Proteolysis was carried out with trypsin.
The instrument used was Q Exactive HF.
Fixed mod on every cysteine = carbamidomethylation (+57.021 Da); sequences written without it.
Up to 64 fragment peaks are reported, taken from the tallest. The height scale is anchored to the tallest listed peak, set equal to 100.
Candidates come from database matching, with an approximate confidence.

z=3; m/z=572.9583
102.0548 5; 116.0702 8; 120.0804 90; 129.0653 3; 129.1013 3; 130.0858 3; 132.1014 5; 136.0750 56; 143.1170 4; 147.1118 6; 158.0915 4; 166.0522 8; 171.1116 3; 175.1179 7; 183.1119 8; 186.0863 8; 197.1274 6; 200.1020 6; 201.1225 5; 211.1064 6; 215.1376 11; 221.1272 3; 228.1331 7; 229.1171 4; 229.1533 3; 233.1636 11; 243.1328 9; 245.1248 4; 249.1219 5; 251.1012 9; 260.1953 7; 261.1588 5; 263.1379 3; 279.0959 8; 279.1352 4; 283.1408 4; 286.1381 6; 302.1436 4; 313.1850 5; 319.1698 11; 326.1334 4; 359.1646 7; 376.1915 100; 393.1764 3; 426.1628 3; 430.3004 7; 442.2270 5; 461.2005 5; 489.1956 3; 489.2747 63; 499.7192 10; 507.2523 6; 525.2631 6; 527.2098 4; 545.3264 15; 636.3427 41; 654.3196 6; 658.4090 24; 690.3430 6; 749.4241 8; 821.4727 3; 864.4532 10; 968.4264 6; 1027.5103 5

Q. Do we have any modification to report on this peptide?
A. No modifications to list.

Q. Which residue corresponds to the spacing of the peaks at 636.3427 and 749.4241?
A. gap=113.0814; residue=leucine or isoleucine (L/I); residue mass=113.0841

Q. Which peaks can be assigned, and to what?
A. 175.1179 -> y1 +R; 319.1698 -> y3 +GS; 376.1915 -> y4 +G; 489.2747 -> y5 +L; 636.3427 -> y6 +F; 749.4241 -> y7 +L; 864.4532 -> y8 +D; 1027.5103 -> y9 +Y; 243.1328 -> b2 +EL; 442.2270 -> b4 +AQ; 690.3430 -> b6 +TF; 968.4264 -> b8 +YD; 158.0915 -> y1-NH3; 245.1248 -> y2-NH3; 302.1436 -> y3-NH3; 359.1646 -> y4-NH3; 525.2631 -> b5-H2O; 102.0548 -> a1; 215.1376 -> a2; 143.1170 -> internal LG-CO; 171.1116 -> internal LG; 200.1020 -> internal AQ; 201.1225 -> internal DL-CO; 221.1272 -> internal TF-CO; 228.1331 -> internal LGG; 229.1171 -> internal DL; 233.1636 -> internal LF-CO; 249.1219 -> internal TF; 251.1012 -> internal YD-CO; 261.1588 -> internal LF; 279.0959 -> internal YD; 313.1850 -> internal LAQ; 426.1628 -> internal FYD; 527.2098 -> internal TFYD; 120.0804 -> immonium F; 136.0750 -> immonium Y

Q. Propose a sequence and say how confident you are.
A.
- ELAQTFYDLFLGGSR [0.99]